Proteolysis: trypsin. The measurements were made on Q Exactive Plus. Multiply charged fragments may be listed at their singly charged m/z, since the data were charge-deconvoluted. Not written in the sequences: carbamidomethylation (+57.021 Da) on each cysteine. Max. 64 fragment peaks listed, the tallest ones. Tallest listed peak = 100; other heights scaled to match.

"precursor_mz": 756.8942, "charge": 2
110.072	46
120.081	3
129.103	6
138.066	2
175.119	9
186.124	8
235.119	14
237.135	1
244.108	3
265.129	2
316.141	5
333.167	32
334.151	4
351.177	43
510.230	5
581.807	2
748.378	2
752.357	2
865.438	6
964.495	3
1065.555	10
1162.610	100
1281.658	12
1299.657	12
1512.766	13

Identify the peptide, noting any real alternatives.
NVHPTVIIEGYDR
ID confidence: 99%

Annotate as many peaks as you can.
110.072 imm. H, 175.119 y1+, 186.124 a2+, 235.119 int. HP, 237.135 int. VH, 333.167 b3-H2O+, 334.151 b3-NH3+, 351.177 b3+, 510.230 y4+, 581.807 y10++, 748.378 p-NH3++, 752.357 y6+, 865.438 y7+, 1065.555 y9+, 1162.610 y10+, 1281.658 y11-H2O+, 1299.657 y11+

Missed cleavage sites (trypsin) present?
There are none.

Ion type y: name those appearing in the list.
y1, y4, y6, y7, y9, y10 and y11.